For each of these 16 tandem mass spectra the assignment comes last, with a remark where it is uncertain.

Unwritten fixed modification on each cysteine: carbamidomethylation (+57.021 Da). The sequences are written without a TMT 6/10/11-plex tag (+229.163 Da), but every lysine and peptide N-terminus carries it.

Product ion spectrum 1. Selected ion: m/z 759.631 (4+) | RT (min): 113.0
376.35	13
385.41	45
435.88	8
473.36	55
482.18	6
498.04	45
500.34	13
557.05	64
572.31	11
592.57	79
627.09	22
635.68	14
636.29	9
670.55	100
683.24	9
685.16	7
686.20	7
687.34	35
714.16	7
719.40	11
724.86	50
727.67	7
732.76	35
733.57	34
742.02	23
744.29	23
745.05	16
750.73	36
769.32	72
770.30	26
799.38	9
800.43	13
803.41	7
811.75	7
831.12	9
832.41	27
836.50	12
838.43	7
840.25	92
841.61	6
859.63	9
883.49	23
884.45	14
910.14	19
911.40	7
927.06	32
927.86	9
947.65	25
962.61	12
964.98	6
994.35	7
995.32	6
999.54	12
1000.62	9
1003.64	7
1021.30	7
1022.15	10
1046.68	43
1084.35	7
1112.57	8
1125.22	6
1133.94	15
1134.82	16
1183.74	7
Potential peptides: {"DLEVLAEIASSPAGQTDDPGAPDGPDLR": "90%"}
Calculated monoisotopic mass: 3034.4934 Da
Taxon: Mus musculus
Observed mass: 3034.495 Da
Order taken from the database: D1-V4, A6-E7, S11-D18, P19-G20, P22-D23, G24-R28
Ions assigned:
* 385.41 = y7^2+
* 482.18 = y4-18
* 500.34 = y4 or b7^2+
* 557.05 = y5
* 686.20 = b4
* 769.32 = y7
* 770.30 = y7 M+1
* 799.38 = b5
* 840.25 = y8
* 883.49 = y18^2+
* 927.06 = y19^2+
* 962.61 = y20^2+
* 994.35 = y10
* 999.54 = b7
* 1000.62 = b7 M+1
* 1021.30 = b18^2+
* 1112.57 = b8
* 1133.94 = b21^2+
* 1183.74 = b9

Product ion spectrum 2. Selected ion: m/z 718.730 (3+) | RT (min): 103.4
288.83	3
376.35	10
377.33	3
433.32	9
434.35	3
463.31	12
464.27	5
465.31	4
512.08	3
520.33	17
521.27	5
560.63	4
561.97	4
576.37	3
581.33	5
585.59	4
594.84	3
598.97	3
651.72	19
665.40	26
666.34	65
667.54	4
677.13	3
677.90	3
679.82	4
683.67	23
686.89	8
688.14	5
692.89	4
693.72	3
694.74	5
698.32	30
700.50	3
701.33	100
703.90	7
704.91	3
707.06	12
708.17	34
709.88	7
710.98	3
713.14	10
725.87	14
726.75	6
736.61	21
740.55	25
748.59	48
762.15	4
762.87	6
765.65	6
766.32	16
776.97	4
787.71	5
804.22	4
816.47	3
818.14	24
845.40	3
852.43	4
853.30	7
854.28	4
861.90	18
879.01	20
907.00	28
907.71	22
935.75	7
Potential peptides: {"THIPNFTFNLGYSGK": "99%"}
Calculated monoisotopic mass: 2153.1675 Da
Taxon: Mus musculus
Observed mass: 2153.168 Da
Order taken from the database: T1-I3, P4-N9
Ions assigned:
* 376.35 = y1
* 377.33 = y1 M+1
* 433.32 = y2
* 434.35 = y2 M+1
* 520.33 = y3
* 521.27 = y3 M+1
* 581.33 = b3
* 651.72 = b9^2+
* 665.40 = y4-18
* 666.34 = y4-17
* 683.67 = y4
* 708.17 = b10^2+
* 713.14 = parent-18^3+
* 736.61 = b11^2+
* 740.55 = y5
* 787.71 = y12^2+
* 818.14 = b12^2+
* 861.90 = b13^2+

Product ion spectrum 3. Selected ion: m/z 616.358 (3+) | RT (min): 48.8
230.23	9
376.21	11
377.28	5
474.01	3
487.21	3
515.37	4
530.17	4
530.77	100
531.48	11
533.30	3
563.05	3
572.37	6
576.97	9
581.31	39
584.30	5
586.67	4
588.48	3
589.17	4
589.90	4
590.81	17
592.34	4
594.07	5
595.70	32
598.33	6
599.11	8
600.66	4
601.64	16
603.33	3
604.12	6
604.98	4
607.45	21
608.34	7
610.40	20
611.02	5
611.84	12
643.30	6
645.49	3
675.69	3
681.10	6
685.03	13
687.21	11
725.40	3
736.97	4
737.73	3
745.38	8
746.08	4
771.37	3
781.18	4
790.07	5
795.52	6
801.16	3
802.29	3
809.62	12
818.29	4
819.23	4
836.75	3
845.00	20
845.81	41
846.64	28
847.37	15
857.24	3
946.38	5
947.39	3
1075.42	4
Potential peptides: {"GSLAEMAGLQAGRK": "99%"}
Calculated monoisotopic mass: 1846.0500 Da
Taxon: Mus musculus
Observed mass: 1846.052 Da
Order taken from the database: S2-L3, A7-G8, Q10-R13
Ions assigned:
* 376.21 = y1
* 487.21 = b3
* 530.77 = b9^2+
* 581.31 = y9^2+
* 610.40 = parent-18^3+
* 645.49 = y10^2+
* 681.10 = y11^2+
* 687.21 = b5
* 781.18 = y13^2+
* 818.29 = b6
* 946.38 = b8
* 947.39 = b8 M+1

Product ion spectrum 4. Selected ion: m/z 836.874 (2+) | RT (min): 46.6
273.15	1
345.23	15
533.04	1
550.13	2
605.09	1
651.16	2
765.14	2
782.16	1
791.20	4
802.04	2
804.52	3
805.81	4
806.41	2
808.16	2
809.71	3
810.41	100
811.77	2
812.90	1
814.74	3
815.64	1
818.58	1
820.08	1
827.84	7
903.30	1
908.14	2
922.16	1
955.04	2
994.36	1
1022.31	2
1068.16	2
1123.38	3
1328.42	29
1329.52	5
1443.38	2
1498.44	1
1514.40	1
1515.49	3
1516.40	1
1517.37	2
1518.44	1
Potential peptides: {"DPYCAWTGSACR": "99%"}
Calculated monoisotopic mass: 1671.7337 Da
Taxon: Mus musculus
Observed mass: 1671.733 Da
Order taken from the database: P2-C4, A5-W6, G8-R12
Ions assigned:
* 345.23 = b1
* 550.13 = y5
* 651.16 = y6
* 765.14 = b4
* 827.84 = parent-18^2+
* 908.14 = y8
* 1022.31 = b6
* 1123.38 = b7
* 1328.42 = y11
* 1329.52 = y11 M+1

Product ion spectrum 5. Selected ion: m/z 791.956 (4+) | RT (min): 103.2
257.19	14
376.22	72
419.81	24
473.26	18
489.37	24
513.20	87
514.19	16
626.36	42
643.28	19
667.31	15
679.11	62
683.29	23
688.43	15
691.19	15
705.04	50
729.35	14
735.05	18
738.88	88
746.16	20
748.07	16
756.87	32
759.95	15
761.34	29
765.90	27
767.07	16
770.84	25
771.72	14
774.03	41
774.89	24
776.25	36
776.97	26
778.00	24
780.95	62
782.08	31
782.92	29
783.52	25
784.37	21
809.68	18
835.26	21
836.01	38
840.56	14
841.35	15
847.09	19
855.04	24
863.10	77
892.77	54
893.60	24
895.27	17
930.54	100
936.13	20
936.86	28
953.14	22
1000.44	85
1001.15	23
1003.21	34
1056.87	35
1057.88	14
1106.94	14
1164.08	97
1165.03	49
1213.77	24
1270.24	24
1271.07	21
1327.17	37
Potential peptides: {"QAVYQQVYRPVYFQLVDVLLHK": "99%"}
Calculated monoisotopic mass: 3163.7952 Da
Taxon: Mus musculus
Observed mass: 3163.795 Da
Order taken from the database: Q1-Y4, Q5-R9, P10-Y12, F13-Q14
Ions assigned:
* 257.19 = y2^2+
* 376.22 = y1
* 419.81 = y5^2+
* 513.20 = y2
* 514.19 = y2 M+1
* 626.36 = y3
* 683.29 = b9^2+
* 691.19 = b4
* 863.10 = b12^2+
* 936.86 = b13^2+ or y21^3+
* 1000.44 = b14^2+
* 1056.87 = b15^2+
* 1106.94 = b16^2+
* 1164.08 = b17^2+
* 1213.77 = b18^2+
* 1270.24 = b19^2+
* 1327.17 = b20^2+

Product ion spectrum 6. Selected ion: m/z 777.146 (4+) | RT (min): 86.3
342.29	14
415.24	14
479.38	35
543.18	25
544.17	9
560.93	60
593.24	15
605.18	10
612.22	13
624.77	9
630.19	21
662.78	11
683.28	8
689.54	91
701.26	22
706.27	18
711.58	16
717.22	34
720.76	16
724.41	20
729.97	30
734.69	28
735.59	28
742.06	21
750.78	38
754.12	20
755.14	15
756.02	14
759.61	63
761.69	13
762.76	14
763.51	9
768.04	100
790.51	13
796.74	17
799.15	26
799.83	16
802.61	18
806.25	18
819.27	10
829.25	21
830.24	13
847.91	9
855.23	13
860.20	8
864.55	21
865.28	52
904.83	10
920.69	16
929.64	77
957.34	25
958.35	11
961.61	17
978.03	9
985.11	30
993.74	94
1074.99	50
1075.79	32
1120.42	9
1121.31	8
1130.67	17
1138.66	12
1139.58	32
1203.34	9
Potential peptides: {"SLLSAQQYQEMEGNLHQLSNPLGYR": "99%"}
Calculated monoisotopic mass: 3104.5552 Da
Taxon: Mus musculus
Observed mass: 3104.555 Da
Order taken from the database: S1-L3, H16-L18, S19-N20, P21-R25
Ions assigned:
* 543.18 = b3
* 544.17 = b3 M+1
* 605.18 = y5
* 612.22 = b4-18
* 630.19 = b4
* 662.78 = y17^3+
* 683.28 = b5-18
* 701.26 = b5
* 706.27 = y12^2+
* 717.22 = y18^3+
* 734.69 = y13^2+
* 759.61 = y19^3+
* 799.15 = y14^2+
* 806.25 = y7
* 819.27 = b12^2+
* 829.25 = b6
* 830.24 = b6 M+1
* 847.91 = b13^2+
* 865.28 = y15^2+
* 904.83 = b14^2+
* 929.64 = y16^2+
* 957.34 = b7
* 958.35 = b7 M+1
* 961.61 = b15^2+
* 993.74 = y17^2+
* 1074.99 = y18^2+
* 1120.42 = b8
* 1203.34 = y20^2+

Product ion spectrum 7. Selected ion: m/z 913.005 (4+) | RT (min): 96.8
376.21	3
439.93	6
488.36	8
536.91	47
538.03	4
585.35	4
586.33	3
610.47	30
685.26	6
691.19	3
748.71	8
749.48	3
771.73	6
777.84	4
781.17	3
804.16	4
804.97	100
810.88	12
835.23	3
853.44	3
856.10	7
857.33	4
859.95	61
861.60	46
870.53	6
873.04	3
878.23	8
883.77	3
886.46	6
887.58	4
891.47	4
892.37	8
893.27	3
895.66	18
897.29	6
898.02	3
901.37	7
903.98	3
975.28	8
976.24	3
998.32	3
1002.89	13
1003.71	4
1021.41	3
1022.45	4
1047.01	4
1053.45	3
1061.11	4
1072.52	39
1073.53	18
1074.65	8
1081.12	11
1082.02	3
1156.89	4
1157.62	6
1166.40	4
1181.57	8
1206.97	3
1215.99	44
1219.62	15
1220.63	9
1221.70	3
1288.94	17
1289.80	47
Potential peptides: {"SLSALHSAGGSAGPSVLPGEPAASVFPPPPVPLLSR": "90%"}
Calculated monoisotopic mass: 3647.9878 Da
Taxon: Mus musculus
Observed mass: 3647.991 Da
Order taken from the database: S1-G9, G10-V16, P18-E20, P21-V25, P27-V31, P32-R36
Ions assigned:
* 488.36 = y4 or y9^2+
* 536.91 = y10^2+
* 585.35 = y5
* 610.47 = y11^2+
* 804.97 = b16^2+
* 861.60 = b17^2+
* 1002.89 = b20^2+
* 1053.45 = b9
* 1072.52 = y10
* 1073.53 = y10 M+1
* 1215.99 = b25^2+
* 1219.62 = y11
* 1220.63 = y11 M+1
* 1288.94 = b26^2+

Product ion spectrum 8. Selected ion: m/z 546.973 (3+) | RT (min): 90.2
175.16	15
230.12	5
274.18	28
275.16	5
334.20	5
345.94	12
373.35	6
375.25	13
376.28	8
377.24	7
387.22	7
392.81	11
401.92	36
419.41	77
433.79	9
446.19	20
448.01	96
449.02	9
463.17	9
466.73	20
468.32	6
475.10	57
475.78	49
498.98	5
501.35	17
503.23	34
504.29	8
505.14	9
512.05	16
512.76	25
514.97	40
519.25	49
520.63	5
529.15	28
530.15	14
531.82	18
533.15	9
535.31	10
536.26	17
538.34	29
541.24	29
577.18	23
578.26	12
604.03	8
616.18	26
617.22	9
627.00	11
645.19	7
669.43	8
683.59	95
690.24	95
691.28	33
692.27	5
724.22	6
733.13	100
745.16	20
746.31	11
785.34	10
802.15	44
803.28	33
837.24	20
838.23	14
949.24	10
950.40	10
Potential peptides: {"SLFIFGEDNIVR": "99%"}
Calculated monoisotopic mass: 1637.8980 Da
Taxon: Mus musculus
Observed mass: 1637.897 Da
Order taken from the database: S1-F3
Ions assigned:
* 175.16 = y1
* 274.18 = y2
* 373.35 = y6^2+
* 387.22 = y3
* 401.92 = y7^2+ or a2
* 448.01 = b6^2+
* 475.10 = y8^2+
* 501.35 = y4
* 503.23 = b7-18^2+
* 512.05 = b7^2+
* 531.82 = y9^2+
* 577.18 = b3
* 616.18 = y5
* 617.22 = y5 M+1
* 627.00 = b9^2+
* 683.59 = b10^2+
* 690.24 = b4
* 691.28 = b4 M+1
* 733.13 = b11^2+
* 745.16 = y6
* 746.31 = y6 M+1
* 802.15 = y7
* 837.24 = b5
* 838.23 = b5 M+1
* 949.24 = y8

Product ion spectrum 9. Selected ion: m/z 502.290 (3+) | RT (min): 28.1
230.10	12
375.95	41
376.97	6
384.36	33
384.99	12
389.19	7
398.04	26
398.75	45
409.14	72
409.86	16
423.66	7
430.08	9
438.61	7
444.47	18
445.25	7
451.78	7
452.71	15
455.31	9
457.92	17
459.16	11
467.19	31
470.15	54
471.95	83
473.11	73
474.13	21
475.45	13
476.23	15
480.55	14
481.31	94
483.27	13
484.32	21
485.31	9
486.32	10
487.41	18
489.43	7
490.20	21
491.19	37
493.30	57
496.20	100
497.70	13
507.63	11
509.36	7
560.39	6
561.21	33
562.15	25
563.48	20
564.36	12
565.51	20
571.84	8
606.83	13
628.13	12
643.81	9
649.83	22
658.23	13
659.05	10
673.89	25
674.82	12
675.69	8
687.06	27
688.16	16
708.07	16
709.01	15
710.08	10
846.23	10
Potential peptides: {"QAMQEQLAK": "35%", "PALREM[Oxidation]ADK": "15%", "something else": "50%"}
Another sequence also explains some of the peaks.
Observed mass: 1503.848 Da
Ions assigned under the best match:
* 409.14 = b5^2+ or y5^2+
* 496.20 = parent-18^3+
* 565.51 = b8^2+ or y8-18^2+

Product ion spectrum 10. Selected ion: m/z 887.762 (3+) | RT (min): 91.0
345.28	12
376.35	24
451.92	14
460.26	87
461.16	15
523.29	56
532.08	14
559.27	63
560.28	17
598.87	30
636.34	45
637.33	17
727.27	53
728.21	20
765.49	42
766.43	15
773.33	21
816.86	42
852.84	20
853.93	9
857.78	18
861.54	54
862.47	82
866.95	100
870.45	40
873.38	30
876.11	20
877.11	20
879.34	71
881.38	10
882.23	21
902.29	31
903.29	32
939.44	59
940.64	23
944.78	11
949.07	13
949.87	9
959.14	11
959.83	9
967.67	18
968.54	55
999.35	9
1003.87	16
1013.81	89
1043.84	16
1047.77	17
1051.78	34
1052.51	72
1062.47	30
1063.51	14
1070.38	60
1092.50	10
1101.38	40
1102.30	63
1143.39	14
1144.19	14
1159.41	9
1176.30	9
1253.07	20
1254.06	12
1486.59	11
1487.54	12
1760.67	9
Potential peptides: {"DDVPAPDGNSCEICHEIFK": "99%"}
Calculated monoisotopic mass: 2660.2616 Da
Taxon: Mus musculus
Observed mass: 2660.264 Da
Order taken from the database: P6-D7, G8-E12
Ions assigned:
* 345.28 = b1
* 376.35 = y1
* 451.92 = y5^2+
* 460.26 = b2
* 461.16 = b2 M+1
* 523.29 = y2
* 559.27 = b3
* 560.28 = b3 M+1
* 636.34 = y3
* 637.33 = y3 M+1
* 727.27 = b5
* 728.21 = b5 M+1
* 765.49 = y4
* 766.43 = y4 M+1
* 773.33 = y18^3+
* 852.84 = y12-18^2+
* 902.29 = y5
* 939.44 = b7
* 940.64 = b7 M+1
* 949.07 = b15^2+
* 959.14 = y14-18^2+
* 1003.87 = y15^2+
* 1013.81 = b16^2+
* 1051.78 = y16^2+
* 1062.47 = y6
* 1063.51 = y6 M+1
* 1070.38 = b17^2+
* 1092.50 = b9-18 or y17-18^2+
* 1101.38 = y17^2+
* 1143.39 = b18^2+
* 1159.41 = y18^2+
* 1486.59 = b12
* 1487.54 = b12 M+1

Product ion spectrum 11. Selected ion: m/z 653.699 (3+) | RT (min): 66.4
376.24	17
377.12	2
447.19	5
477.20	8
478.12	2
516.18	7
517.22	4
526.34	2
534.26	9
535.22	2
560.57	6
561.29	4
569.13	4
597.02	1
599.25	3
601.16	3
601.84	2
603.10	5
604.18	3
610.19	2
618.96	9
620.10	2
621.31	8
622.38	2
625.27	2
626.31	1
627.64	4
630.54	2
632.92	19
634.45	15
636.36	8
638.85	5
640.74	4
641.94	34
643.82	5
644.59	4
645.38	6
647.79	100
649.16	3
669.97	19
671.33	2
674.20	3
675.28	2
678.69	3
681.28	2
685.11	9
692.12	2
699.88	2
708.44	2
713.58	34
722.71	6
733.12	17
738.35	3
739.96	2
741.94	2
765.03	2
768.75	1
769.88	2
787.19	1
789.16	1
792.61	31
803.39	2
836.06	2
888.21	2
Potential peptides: {"LYLPATSYEASGTK": "99%"}
Calculated monoisotopic mass: 1958.0766 Da
Taxon: Mus musculus
Observed mass: 1958.075 Da
Order taken from the database: L1-E9
Ions assigned:
* 376.24 = y1
* 377.12 = y1 M+1
* 477.20 = y2
* 478.12 = y2 M+1
* 534.26 = y3
* 535.22 = y3 M+1
* 621.31 = y4
* 634.45 = b9^2+
* 647.79 = parent-18^3+
* 669.97 = b10^2+
* 713.58 = b11^2+
* 792.61 = b13^2+

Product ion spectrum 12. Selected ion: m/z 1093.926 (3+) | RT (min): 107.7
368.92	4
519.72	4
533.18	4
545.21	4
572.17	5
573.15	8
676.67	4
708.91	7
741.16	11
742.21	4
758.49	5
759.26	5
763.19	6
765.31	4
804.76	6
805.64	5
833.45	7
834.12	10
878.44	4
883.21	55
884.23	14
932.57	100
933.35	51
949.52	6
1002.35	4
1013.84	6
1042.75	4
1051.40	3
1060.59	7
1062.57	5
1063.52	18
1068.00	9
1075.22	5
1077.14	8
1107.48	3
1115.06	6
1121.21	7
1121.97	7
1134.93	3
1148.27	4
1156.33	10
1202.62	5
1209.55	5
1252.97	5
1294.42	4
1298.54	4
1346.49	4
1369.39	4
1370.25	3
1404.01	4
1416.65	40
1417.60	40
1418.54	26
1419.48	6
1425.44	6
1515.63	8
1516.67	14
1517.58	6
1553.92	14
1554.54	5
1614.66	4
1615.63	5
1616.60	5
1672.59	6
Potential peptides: {"EQHLLMTLVGEQGVVPTQDVLSMLSGIR": "90%"}
Calculated monoisotopic mass: 3278.7570 Da
Taxon: Mus musculus
Observed mass: 3278.756 Da
Order taken from the database: E1-E11, P16-V20, S22-M23, L24-R28
Ions assigned:
* 545.21 = y5
* 708.91 = y13^2+
* 741.16 = b11^2+
* 758.49 = y14^2+
* 763.19 = y7
* 804.76 = b12^2+
* 883.21 = b14^2+
* 932.57 = b15^2+
* 1202.62 = b20^2+
* 1416.65 = y13
* 1417.60 = y13 M+1
* 1515.63 = y14
* 1614.66 = y15
* 1615.63 = y15 M+1

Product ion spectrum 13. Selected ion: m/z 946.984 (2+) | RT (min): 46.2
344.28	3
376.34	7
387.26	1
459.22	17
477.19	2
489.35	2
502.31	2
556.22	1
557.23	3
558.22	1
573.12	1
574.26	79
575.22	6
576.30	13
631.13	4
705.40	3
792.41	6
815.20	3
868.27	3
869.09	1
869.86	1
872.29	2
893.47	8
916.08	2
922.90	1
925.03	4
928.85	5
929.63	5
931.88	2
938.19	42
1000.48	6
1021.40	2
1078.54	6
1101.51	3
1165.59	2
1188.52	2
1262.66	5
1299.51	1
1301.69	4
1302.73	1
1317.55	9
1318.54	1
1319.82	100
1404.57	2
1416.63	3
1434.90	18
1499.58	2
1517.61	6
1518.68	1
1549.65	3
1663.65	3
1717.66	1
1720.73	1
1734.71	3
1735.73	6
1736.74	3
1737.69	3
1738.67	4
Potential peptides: {"NDDGPSGQTSESLK": "99%"}
Calculated monoisotopic mass: 1891.9529 Da
Taxon: Mus musculus
Observed mass: 1891.953 Da
Order taken from the database: none
Ions assigned:
* 344.28 = b1
* 376.34 = y1
* 459.22 = b2
* 489.35 = y2
* 502.31 = y7-18^2+
* 556.22 = b3-18
* 557.23 = b3-17
* 558.22 = b3-17 M+1
* 574.26 = b3
* 575.22 = b3 M+1
* 576.30 = y3
* 631.13 = b4
* 705.40 = y4
* 792.41 = y5
* 815.20 = b6
* 872.29 = b7
* 893.47 = y6
* 938.19 = parent-18^2+
* 1000.48 = b8
* 1078.54 = y8
* 1101.51 = b9
* 1165.59 = y9
* 1188.52 = b10
* 1262.66 = y10
* 1299.51 = b11-18
* 1301.69 = y11-18
* 1317.55 = b11
* 1318.54 = b11 M+1
* 1319.82 = y11
* 1404.57 = b12
* 1416.63 = y12-18
* 1434.90 = y12
* 1517.61 = b13
* 1518.68 = b13 M+1
* 1549.65 = y13

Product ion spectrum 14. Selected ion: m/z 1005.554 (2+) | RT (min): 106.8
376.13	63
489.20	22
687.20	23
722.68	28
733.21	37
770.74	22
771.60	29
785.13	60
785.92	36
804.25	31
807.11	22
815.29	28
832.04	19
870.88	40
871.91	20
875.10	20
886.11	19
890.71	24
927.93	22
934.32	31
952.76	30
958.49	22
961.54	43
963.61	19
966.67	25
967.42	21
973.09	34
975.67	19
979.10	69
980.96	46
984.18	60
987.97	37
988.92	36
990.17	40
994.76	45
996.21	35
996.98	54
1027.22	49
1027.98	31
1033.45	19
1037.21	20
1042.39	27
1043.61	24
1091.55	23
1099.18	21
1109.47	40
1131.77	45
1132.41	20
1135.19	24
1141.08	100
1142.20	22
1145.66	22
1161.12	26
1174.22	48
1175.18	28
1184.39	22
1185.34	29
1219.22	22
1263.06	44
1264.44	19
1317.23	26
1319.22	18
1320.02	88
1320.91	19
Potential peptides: {"FLNAEALQSYVAWLR": "55%", "something else": "45%"}
Observed mass: 2009.093 Da
Ions assigned:
* 804.25 = b5
* 996.98 = parent-18^2+

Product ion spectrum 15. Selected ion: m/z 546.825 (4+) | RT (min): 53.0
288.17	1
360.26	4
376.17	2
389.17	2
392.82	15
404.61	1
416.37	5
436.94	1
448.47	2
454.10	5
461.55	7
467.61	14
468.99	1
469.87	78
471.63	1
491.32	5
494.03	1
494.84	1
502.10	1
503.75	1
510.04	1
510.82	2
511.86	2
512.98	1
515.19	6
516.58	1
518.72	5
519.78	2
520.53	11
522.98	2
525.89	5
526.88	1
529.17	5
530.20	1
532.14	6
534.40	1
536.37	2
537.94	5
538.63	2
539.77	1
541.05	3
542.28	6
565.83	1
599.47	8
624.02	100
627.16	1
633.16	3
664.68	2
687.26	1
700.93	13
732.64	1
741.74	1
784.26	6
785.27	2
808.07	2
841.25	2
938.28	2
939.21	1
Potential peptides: {"LQSRPAVPPAPGPGQLTLR": "99%"}
Calculated monoisotopic mass: 2183.2742 Da
Taxon: Mus musculus
Observed mass: 2183.271 Da
Order taken from the database: L1-V7, P8-A10, P11-G12, P13-L16, T17-R19
Ions assigned:
* 389.17 = y3
* 392.82 = y7^2+
* 454.10 = b2-17
* 469.87 = y9^2+
* 491.32 = b7^2+
* 542.28 = parent-18^4+
* 624.02 = b10^2+
* 700.93 = b12^2+
* 784.26 = y7
* 785.27 = y7 M+1
* 938.28 = y9
* 939.21 = y9 M+1

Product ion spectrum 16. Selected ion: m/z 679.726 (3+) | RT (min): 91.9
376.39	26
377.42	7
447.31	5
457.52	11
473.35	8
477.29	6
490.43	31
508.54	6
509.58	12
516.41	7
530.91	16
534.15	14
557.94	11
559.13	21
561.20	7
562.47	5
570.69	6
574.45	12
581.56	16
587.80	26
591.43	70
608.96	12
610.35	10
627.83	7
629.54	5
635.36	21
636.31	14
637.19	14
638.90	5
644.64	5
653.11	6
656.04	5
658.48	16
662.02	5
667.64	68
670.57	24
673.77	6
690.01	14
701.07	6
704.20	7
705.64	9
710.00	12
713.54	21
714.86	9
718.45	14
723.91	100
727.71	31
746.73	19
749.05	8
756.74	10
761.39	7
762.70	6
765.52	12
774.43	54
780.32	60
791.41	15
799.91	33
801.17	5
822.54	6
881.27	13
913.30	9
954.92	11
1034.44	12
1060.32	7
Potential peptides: {"EVTLQLFTDGITNK": "99%"}
Calculated monoisotopic mass: 2036.1560 Da
Taxon: Mus musculus
Observed mass: 2036.156 Da
Order taken from the database: E1-F7
Ions assigned:
* 376.39 = y1
* 377.42 = y1 M+1
* 473.35 = y2-17
* 490.43 = y2
* 530.91 = b7^2+
* 574.45 = y3-17
* 581.56 = b8^2+
* 591.43 = y3
* 638.90 = b9^2+
* 658.48 = b10-18^2+
* 667.64 = b10^2+
* 723.91 = b11^2+
* 761.39 = y5
* 765.52 = b12-18^2+
* 774.43 = b12^2+
* 822.54 = b13-18^2+

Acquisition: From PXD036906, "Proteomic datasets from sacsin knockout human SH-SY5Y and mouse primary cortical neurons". Sample: Mus musculus. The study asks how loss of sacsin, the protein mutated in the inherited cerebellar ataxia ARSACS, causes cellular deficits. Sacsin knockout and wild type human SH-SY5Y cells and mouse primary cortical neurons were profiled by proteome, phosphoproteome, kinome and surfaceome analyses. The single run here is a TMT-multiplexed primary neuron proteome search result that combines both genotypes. Lysates acetone precipitated, reduced, alkylated, trypsin digested, TMT labelled and mixed, high pH reversed-phase fractionated into 24 concatenated fractions; nanoLC C18 on Orbitrap Fusion Lumos in SPS-MS3 mode. Proteins were digested with trypsin. For these spectra the fragmentation method was CID. Fragment tolerance: 0.5 m/z.